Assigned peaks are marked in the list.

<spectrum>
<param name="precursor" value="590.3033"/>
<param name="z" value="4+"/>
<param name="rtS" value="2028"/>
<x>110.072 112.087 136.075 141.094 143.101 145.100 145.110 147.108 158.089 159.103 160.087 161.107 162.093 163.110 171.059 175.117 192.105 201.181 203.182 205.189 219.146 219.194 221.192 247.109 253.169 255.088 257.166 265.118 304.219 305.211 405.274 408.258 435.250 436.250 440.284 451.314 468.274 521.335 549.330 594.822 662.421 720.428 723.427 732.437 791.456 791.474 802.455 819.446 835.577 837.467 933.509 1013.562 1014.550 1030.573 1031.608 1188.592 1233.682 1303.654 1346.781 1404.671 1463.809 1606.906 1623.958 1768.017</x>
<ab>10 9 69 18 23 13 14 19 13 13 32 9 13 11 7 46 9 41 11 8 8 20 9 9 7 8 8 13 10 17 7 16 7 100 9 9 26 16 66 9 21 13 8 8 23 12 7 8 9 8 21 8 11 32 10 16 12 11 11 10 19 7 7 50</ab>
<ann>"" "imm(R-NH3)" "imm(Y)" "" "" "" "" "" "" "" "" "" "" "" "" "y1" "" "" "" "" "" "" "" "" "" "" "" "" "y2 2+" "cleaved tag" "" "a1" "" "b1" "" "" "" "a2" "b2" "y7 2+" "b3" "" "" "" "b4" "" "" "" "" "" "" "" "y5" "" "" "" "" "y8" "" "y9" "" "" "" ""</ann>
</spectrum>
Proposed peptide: [iTRAQ8plex]-MLLEYTDSSYDEK[iTRAQ8plex]R
Posterior probability: 99%
Modifications: an iTRAQ 8-plex tag on the N-terminus and an iTRAQ 8-plex tag on K13
Precursor error: -8.2 ppm
Bond coverage: 10 of 13
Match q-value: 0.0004
Source protein: Glutathione S-transferase Mu 1 (Gstm1, P10649)
Position in protein: 19-32
Stretches of unproven order: Y10-E12

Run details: The analysed material came from Mus musculus. Protein digestion was performed with trypsin. Acquired on TripleTOF 5600.